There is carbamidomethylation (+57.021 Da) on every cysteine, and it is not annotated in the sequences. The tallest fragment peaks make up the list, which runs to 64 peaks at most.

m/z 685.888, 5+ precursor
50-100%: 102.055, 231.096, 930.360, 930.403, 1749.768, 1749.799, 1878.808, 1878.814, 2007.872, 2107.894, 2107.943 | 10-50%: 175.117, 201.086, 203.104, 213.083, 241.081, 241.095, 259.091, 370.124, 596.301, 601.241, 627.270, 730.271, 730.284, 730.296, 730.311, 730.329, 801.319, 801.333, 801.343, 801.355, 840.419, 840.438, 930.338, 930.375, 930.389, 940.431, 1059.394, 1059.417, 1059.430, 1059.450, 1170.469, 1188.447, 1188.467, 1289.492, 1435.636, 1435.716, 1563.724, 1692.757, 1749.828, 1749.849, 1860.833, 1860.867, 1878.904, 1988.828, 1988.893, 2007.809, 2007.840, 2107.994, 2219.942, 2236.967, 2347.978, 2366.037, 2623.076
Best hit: GEREEEAEEEETEEGEQEQSHNPFHFHR 99%
Intensity explained: 30% | Bond coverage: 14 of 27 | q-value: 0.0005 | Neutral mass: 3424.404 Da | Residues whose order the peaks leave open: G1-E6, E11-T12, E18-N22, P23-F24, H25-H27
Ions assigned: immonium E = 102.06, y14 = 1749.80, y15 = 1878.81, y16 = 2007.87, y15-H2O = 1860.83, b7 = 801.33, b8 = 930.38, b10 = 1188.47, b9 = 1059.42, b6 = 730.30, y6 = 840.42, y18-H2O = 2219.94, y12 = 1563.72, y11 = 1435.64, y4 = 596.30, y13 = 1692.76, y1 = 175.12

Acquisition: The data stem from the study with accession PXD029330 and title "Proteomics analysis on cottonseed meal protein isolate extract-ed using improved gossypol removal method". Sample species: Gossypium hirsutum. Alkaline protein extraction and acid precipitation, then 0.34 M phosphoric acid in 95% ethanol gossypol removal. Filter-based trypsin digestion. Nano-LC C18, 75 min gradient, TripleTOF 6600 data-dependent acquisition, top 30 precursors. The sample: material: cottonseed meal protein isolate; treatment: gossypol removal (phosphoric acid in ethanol). Digest: trypsin. Instrument = TripleTOF 6600.